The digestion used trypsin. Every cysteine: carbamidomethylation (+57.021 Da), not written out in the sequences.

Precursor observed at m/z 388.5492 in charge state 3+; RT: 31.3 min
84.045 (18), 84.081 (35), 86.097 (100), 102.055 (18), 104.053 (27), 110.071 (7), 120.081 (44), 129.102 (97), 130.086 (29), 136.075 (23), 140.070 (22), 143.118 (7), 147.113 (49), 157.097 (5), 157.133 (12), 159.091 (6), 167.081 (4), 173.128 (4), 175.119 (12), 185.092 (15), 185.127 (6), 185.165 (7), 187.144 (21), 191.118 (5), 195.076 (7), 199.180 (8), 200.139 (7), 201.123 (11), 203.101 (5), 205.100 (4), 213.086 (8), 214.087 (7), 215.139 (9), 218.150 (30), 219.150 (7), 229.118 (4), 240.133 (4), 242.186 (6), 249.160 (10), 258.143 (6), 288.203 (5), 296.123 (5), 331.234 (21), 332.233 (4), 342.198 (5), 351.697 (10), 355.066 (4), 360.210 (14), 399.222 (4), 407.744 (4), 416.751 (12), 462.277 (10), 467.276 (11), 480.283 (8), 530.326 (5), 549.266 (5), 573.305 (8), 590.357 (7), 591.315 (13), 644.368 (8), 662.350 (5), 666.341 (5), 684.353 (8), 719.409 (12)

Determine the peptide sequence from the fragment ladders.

The neutral mass calculated from the precursor m/z 388.5492 and charge 3+ is 1162.626 Da.

y series, reading in from the C-terminus, initial value water plus a proton (19.018):
y1 147.113: +128.095 = K
y2 218.150: +71.037 = A
y3 331.234: +113.084 = L/I
y4 462.277: +131.043 = M
y5 591.315: +129.038 = E
y6 719.409: +128.094 = K
From the last y ion to the whole peptide (MH+): 444.22 = an unresolved gap

Partial sequence: [444.22]KEMLAK. Each L may be isoleucine.

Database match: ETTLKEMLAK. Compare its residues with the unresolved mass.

ETTL weighs 444.222, for the gap of 444.22.
The peptide's calculated mass is 1162.627 Da.

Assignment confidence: secure, 99%
Explained peaks: 86.097 = Imm-L/I, 129.102 = y1-H2O, 147.113 = y1, 84.081 = Imm-K-NH3, 218.150 = y2, 130.086 = y1-NH3, 104.053 = Imm-M, 331.234 = y3, 187.144 = internal TL-CO, 84.045 = Imm-E-H2O, 102.055 = a1, 360.210 = y6 2+, 591.315 = y5, 157.133 = internal LA-CO, 719.409 = y6, 416.751 = y7 2+, 467.276 = y8 2+, 201.123 = y2-NH3, 462.277 = y4, 351.697 = y6-NH3 2+, 215.139 = internal TL, 573.305 = y5-H2O, 684.353 = b6-H2O, 213.086 = b2-H2O, 200.139 = y2-H2O, 258.143 = internal KE, 242.186 = internal LK, 185.127 = internal LA, 203.101 = a2, 407.744 = y7-H2O 2+, 240.133 = internal KE-H2O